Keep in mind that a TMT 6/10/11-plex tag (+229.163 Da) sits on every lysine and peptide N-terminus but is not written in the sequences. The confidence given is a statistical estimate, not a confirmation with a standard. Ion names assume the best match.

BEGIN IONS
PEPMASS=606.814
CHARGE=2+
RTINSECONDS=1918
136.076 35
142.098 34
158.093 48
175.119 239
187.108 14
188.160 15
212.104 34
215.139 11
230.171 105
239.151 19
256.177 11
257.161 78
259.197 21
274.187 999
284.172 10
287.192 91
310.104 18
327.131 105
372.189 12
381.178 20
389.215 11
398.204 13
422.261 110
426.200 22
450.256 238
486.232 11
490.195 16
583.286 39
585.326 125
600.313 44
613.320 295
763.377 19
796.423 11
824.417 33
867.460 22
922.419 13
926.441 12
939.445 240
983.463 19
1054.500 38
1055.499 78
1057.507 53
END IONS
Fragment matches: Y immonium (136.076) | y1-NH3 (158.093) | y1 (175.119) | PN internal (212.104) | intact tag (230.171) | y2-H2O (256.177) | y2-NH3 (257.161) | a1 (259.197) | y2 (274.187) | b1 (287.192) | PND internal (327.131) | y3-NH3 (372.189) | y3 (389.215) | a2 (422.261) | PNDV internal (426.200) | b2 (450.256) | y4-NH3 (486.232) | YPND internal (490.195) | y5-NH3 (583.286) | a3 (585.326) | y5 (600.313) | b3 (613.320) | y6 (763.377) | a5 (796.423) | b5 (824.417) | b6-NH3 (922.419) | y7 (926.441) | b6 (939.445)
Hits: {"GYYPNDVR": "high, 99%"}
Formula: C52[13C]4H82N13[15N]O16
Matched intensity: 89%
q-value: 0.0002
Protein's organism: Drosophila melanogaster
Measured neutral mass: 1211.613 Da

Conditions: Sample origin: Drosophila melanogaster. Experimental condition: run type: fraction series; strain: w1118; material: thorax (skeletal muscle), male; mixed conditions: age 1 week and 8 weeks; fraction: 12. For digestion, trypsin was used. Acquisition details: instrument Orbitrap Fusion, fragmentation HCD.